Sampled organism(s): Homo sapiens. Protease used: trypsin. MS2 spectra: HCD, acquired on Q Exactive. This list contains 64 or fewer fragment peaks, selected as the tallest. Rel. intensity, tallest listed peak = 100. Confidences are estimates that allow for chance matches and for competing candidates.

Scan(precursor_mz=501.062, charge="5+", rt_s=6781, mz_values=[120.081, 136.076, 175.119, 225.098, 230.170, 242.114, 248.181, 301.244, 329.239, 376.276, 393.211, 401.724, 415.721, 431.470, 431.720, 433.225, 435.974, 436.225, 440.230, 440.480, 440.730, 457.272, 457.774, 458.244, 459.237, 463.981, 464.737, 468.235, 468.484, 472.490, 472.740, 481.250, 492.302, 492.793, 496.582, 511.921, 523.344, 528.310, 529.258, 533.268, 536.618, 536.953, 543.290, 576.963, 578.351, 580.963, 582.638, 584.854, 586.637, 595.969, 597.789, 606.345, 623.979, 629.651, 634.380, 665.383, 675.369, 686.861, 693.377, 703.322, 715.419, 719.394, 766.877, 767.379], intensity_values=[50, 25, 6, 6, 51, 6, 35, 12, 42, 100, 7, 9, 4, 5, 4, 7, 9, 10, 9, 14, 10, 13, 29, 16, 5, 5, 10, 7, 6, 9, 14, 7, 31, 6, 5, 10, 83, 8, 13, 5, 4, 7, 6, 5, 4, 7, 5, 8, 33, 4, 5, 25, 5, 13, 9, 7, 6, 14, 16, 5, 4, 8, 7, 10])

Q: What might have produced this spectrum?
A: (+229.16)-VYNSHSLRADC(+57.02)LM(+15.99)GEFK(+229.16) (probable)

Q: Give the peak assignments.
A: 120.081 -> Imm-F, 136.076 -> Imm-Y, 225.098 -> int. SH, 230.170 -> whole tag, 301.244 -> a1, 329.239 -> b1, 376.276 -> y1, 415.721 -> b5(2+), 458.244 -> b10(3+), 459.237 -> b6(2+), 492.302 -> b2, 523.344 -> y2, 578.351 -> a3, 606.345 -> b3, 634.380 -> y3-18, 665.383 -> a4, 675.369 -> b4-18, 686.861 -> b10(2+), 693.377 -> b4, 766.877 -> b11(2+), 767.379 -> b11(2+) iso1

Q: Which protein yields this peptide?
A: Myoferlin (MYOF, Q9NZM1), residues 265 to 281.

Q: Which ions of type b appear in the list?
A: b1, b2, b3, b4, b5, b6, b10 and b11.

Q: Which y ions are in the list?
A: y1 and y2.

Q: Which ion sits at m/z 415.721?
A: The peak at m/z 415.721 comes from b5(2+), that is, the first 5 residues (VYNSH), charge 2+.